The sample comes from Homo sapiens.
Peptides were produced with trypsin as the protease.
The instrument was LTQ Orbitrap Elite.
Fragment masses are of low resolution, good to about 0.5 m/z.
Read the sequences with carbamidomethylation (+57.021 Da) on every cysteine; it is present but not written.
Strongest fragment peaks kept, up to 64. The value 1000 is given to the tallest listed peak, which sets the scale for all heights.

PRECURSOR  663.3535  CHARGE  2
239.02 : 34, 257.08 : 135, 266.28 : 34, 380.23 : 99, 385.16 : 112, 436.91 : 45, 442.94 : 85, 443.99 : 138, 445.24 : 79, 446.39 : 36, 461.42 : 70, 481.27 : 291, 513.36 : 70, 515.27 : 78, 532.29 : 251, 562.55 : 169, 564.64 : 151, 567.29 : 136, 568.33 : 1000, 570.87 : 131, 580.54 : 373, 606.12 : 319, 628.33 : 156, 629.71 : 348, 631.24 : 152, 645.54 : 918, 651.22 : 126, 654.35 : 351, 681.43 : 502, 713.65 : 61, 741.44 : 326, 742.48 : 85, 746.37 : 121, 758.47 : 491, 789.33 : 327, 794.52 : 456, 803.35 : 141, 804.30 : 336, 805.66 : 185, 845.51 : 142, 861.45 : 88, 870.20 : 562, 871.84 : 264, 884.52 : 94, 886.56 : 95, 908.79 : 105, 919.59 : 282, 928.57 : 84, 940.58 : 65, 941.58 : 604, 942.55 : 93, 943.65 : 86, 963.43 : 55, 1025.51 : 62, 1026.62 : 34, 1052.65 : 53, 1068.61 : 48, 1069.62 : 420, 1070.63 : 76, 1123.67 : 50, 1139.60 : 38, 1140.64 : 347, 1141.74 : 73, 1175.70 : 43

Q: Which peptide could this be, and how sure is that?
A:
1. NAAQFLLSTNDK[+4.0251]: 99%

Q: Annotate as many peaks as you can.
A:
- 568.33: y5
- 941.58: y8
- 681.43: y6
- 758.47: b7
- 794.52: y7
- 1069.62: y9
- 654.35: p-H2O++
- 1140.64: y10
- 741.44: b7-NH3
- 481.27: y4
- 532.29: b5
- 628.33: b6-NH3
- 845.51: b8
- 257.08: b3
- 570.87: y10++
- 385.16: b4
- 380.23: y3
- 942.55: y8 13C
- 742.48: b7-NH3 13C
- 928.57: b9-H2O
- 515.27: b5-NH3
- 1070.63: y9 13C
- 1141.74: y10 13C
- 1052.65: y9-NH3
- 1123.67: y10-NH3
- 1175.70: b11
- 239.02: b3-H2O
- 266.28: y2

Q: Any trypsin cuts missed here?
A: There are none.

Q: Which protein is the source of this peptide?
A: Serine/threonine-protein phosphatase 2A 55 kDa regulatory subunit B alpha isoform (PPP2R2A, P63151), residues 106 to 117.